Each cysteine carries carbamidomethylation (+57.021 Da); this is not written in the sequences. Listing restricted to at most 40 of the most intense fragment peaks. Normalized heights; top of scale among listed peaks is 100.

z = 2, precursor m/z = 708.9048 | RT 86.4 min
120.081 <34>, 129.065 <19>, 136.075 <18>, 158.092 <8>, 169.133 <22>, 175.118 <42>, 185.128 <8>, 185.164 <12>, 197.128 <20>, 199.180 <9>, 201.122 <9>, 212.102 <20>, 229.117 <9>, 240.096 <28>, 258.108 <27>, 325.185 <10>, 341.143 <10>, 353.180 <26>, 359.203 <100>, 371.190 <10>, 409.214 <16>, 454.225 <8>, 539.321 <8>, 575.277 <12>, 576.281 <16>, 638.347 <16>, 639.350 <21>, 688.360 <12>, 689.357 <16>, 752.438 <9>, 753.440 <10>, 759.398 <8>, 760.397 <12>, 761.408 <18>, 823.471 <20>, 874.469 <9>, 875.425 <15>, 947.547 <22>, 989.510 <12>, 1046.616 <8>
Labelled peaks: 120.081 immonium F, 240.096 b2-H2O+, 258.108 b2+, 353.180 b3-H2O+, 947.547 y8+, 688.360 b6+, 371.190 b3+, 1046.616 y9+
Putative peptide: EQLVAFLENLLK (confidence 90%)
Calculated mass: 1415.8024 Da
Error: -5.2 ppm
Bonds covered: 4 of 11
Species: Mus musculus
Measured neutral mass: 1415.795 Da
Stretches of unproven order: E1-Q2, A5-F6, L7-K12

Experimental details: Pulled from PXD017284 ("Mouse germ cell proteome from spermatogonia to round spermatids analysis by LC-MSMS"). Source species: Mus musculus. Sample details: material: male germ cells; fraction: fraction 4. For digestion, trypsin was used. These are HCD spectra acquired on Q Exactive HF.